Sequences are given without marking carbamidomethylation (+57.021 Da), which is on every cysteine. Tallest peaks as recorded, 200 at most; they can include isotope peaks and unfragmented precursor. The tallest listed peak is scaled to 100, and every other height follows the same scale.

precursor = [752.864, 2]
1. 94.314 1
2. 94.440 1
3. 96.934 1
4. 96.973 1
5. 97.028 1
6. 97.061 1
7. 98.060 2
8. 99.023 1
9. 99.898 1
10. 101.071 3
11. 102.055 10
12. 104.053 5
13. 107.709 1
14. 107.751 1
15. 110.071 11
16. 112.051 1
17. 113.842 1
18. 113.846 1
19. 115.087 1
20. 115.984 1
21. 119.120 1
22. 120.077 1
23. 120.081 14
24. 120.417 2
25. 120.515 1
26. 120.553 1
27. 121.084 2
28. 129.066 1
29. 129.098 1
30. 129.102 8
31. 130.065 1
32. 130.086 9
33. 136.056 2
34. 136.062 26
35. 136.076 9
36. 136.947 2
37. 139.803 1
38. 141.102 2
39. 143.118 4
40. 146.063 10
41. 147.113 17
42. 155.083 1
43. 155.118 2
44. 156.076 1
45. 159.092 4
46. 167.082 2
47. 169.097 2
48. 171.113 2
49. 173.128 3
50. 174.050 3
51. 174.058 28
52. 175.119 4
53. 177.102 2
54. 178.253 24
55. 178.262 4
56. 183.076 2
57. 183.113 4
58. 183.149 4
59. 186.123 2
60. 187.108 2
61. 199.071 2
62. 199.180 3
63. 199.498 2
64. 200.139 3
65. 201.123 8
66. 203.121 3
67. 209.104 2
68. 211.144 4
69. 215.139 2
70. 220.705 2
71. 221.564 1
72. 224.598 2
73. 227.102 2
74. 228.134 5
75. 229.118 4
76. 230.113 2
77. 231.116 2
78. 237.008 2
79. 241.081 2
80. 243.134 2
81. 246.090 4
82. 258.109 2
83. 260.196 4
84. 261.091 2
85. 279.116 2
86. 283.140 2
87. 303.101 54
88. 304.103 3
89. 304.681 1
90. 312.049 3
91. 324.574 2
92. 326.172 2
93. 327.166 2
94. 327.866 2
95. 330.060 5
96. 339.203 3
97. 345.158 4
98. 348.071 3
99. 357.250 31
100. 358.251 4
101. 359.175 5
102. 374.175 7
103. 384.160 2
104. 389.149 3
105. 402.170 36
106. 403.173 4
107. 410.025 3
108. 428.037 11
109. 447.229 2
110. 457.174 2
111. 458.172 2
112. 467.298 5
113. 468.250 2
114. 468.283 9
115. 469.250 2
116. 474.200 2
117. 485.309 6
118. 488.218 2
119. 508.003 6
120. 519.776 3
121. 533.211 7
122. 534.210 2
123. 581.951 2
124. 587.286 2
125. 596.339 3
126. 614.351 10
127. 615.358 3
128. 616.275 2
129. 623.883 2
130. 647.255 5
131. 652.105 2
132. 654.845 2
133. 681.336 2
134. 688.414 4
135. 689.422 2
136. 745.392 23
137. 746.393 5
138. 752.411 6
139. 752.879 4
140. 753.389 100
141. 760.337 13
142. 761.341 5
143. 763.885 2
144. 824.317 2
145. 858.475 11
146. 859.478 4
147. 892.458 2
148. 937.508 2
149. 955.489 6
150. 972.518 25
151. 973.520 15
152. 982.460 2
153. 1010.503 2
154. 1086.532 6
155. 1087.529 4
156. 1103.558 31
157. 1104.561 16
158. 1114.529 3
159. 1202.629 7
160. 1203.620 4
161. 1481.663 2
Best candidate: (+42.01)-MEVMNLMEQPIK (99%)
Modifications: acetylation on the N-terminus
Formula: C64H109N15O20S3
Calculated mass: 1503.7135 Da
Intensity explained: 57%
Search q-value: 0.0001
Protein: Junction plakoglobin (JUP, P14923)
Stretches of unproven order: none
Peak assignments: {"303.101": "b2", "402.170": "b3", "357.250": "y3", "1103.558": "y9", "174.058": "b1", "972.518": "y8", "745.392": "y6", "147.113": "y1", "1104.561": "y9 13C", "973.520": "y8 13C", "760.337": "b6", "858.475": "y7", "614.351": "y5", "146.063": "a1", "102.055": "immonium E", "130.086": "y1-NH3", "468.283": "y4-NH3", "201.123": "internal EV-CO", "129.102": "y1-H2O", "374.175": "a3", "1202.629": "y10", "533.211": "b4", "485.309": "y4", "955.489": "y8-NH3", "1086.532": "y9-NH3", "104.053": "immonium M", "467.298": "y4-H2O", "746.393": "y6 13C", "228.134": "internal NL", "761.341": "b6 13C", "359.175": "internal MNL", "647.255": "b5", "358.251": "y3 13C", "183.149": "internal PI-CO", "229.118": "internal EV", "246.090": "internal MN", "345.158": "internal VMN", "403.173": "b3 13C", "211.144": "internal PI", "1087.529": "y9-NH3 13C", "260.196": "y2", "859.478": "y7 13C", "203.121": "internal VM-CO", "389.149": "internal MEQ", "304.103": "b2 13C", "615.358": "y5 13C", "200.139": "internal NL-CO", "339.203": "internal QPI", "596.339": "y5-H2O", "101.071": "immonium Q", "258.109": "internal EQ", "261.091": "internal ME", "384.160": "b3-H2O", "474.200": "internal EVMN", "488.218": "internal NLME", "231.116": "internal VM", "534.210": "b4 13C", "230.113": "internal EQ-CO"}

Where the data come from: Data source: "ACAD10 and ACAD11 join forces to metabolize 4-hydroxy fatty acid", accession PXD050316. The sample comes from Homo sapiens. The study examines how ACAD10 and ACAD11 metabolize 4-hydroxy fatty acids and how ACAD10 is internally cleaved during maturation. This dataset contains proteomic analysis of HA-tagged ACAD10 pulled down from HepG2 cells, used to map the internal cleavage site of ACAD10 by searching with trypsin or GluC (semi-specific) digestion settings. Experimental condition: material: cell lysate affinity pull-down; extract: anti-HA pull-down. Protein cleavage by trypsin. Instrument used: Orbitrap Fusion Lumos. Fragmentation used: HCD.